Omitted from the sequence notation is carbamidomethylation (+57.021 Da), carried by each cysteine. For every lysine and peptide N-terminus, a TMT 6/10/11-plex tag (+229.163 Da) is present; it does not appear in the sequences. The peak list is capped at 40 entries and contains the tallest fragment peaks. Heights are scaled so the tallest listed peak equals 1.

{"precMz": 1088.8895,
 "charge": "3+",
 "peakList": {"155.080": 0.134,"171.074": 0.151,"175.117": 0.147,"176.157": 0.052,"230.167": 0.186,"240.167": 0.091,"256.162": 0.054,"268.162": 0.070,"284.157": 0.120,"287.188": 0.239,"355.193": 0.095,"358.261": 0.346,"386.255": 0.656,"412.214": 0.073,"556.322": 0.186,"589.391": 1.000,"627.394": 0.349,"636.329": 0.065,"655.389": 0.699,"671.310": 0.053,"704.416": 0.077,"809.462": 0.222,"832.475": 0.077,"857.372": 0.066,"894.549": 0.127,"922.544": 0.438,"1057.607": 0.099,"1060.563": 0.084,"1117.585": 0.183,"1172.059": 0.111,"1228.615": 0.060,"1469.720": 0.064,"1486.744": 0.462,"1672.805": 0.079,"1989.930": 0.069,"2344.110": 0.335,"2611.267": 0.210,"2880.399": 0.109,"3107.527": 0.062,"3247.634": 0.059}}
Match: GVP(ox)GVPGIP(ox)GLAGMQGEP(ox)GAQGPMGADGKR
Est. probability: 0.35
Other contenders: other, 0.65
Annotation:
155.080 internal-PG
171.074 internal-P(ox)G
175.117 y1+
230.167 cleaved tag
268.162 internal-PGI
284.157 internal-GIP(ox)
287.188 b1+
355.193 internal-P(ox)GLA
358.261 a2+
386.255 b2+
412.214 internal-P(ox)GLAG
556.322 b4+
589.391 y3+
627.394 a5+
655.389 b5+
704.416 y4+
809.462 b7+
832.475 y6+
894.549 a8+
922.544 b8+
1060.563 y8+
1117.585 y9+
1172.059 y22++
1469.720 y13-NH3+
1486.744 y13+
1672.805 y15+

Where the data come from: The sample material stems from Nematostella vectensis. The protease used was trypsin. Acquisition instrument: Q Exactive.